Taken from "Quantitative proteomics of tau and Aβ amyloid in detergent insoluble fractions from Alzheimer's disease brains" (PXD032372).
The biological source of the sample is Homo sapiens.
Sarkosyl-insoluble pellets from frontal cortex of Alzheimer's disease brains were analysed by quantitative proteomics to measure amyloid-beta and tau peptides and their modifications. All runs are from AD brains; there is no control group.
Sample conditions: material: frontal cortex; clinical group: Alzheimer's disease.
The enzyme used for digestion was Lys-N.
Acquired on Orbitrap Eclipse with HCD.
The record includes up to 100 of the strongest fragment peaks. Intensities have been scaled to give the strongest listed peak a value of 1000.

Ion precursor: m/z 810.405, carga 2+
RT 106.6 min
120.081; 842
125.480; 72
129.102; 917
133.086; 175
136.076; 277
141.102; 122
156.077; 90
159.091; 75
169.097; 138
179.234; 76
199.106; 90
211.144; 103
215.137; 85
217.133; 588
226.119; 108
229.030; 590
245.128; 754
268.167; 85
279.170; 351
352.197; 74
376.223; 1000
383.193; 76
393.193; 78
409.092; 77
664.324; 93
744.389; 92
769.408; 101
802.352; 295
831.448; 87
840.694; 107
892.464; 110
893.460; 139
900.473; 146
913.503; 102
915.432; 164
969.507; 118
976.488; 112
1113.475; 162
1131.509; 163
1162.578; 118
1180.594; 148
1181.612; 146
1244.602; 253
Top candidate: KM(+15.99)YESFIESLPFL 99%
Modified residues: oxidation on M2 | Chemical formula: C77H114N14O22S | Explained intensity: 40% | Backbone bonds with an ion: 6 of 12 | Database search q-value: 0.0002 | From protein: cAMP-dependent protein kinase type II-beta regulatory subunit (PRKAR2B, P31323) | Species: Homo sapiens | Residues the ladder does not order: K1-Y3, E4-F6, E8-S9, F12-L13
Peak annotations: 279.170 is y2, 376.223 is y3, 1181.612 is y10, 802.352 is b6, 915.432 is b7, 1131.509 is b9, 1244.602 is b10, 1113.475 is b9-H2O, 1180.594 is b10-CH4SO, 120.081 is F immonium, 136.076 is Y immonium